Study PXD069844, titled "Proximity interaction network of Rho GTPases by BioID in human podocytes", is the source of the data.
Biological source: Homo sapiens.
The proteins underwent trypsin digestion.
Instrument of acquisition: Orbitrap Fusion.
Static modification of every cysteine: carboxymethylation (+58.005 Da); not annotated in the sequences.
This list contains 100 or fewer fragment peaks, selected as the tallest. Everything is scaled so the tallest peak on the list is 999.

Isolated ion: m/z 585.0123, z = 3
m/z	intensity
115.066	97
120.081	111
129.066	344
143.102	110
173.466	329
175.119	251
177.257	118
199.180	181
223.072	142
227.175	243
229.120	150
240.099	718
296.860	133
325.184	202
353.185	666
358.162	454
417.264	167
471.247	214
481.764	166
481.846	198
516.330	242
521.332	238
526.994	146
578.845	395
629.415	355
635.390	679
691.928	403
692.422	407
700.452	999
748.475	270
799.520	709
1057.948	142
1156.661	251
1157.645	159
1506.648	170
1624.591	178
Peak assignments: y1 175.12, LL-CO internal 199.18, LL internal 227.18, LD internal 229.12, b2-H2O 240.10, b3-H2O 353.19, LDE internal 358.16, y3 417.26, LLDE internal 471.25, y4 516.33, y9 2+ 521.33, y10 2+ 578.85, y5 629.42, y11 2+ 635.39, y12 2+ 691.93, y6 700.45, y13 2+ 748.48, y7 799.52, y10 1156.66
Sequences that fit:
1. EQLLLDELVALVNKR	very strong
Formula: C78H137N21O24
Bond coverage: 11 of 14
Source protein: EH domain-binding protein 1 (EHBP1, Q8NDI1)
Measured neutral mass: 1752.015 Da
Order not shown by the fragments: E1-Q2, E7-L8, N13-K14